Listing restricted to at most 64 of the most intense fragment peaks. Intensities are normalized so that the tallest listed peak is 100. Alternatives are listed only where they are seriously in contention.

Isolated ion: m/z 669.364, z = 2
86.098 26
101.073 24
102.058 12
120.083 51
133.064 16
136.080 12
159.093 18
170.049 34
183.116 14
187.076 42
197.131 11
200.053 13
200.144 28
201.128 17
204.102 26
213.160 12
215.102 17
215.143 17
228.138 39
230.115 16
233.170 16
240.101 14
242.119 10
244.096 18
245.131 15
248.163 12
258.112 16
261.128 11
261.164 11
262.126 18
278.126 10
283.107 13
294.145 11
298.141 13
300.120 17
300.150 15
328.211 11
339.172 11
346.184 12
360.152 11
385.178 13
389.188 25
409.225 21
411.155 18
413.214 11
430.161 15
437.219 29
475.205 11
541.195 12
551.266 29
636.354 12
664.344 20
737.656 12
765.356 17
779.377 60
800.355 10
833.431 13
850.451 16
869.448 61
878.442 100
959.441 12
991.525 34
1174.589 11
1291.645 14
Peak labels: 86.098 [L/I immonium] | 120.083 [F immonium] | 248.163 [y2] | 339.172 [b4-NH3] | 869.448 [y7] | 1174.589 [b11-NH3]
Interpretation: GAINLPFTEFTK - 0.60
Measured neutral mass: 1336.713 Da

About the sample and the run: The sample: organism: Leptospira biflexa; strain: serovar Patoc strain Patoc 1 (Paris); fraction: gel section 10. The digest was prepared with trypsin. These spectra were measured on Q Exactive.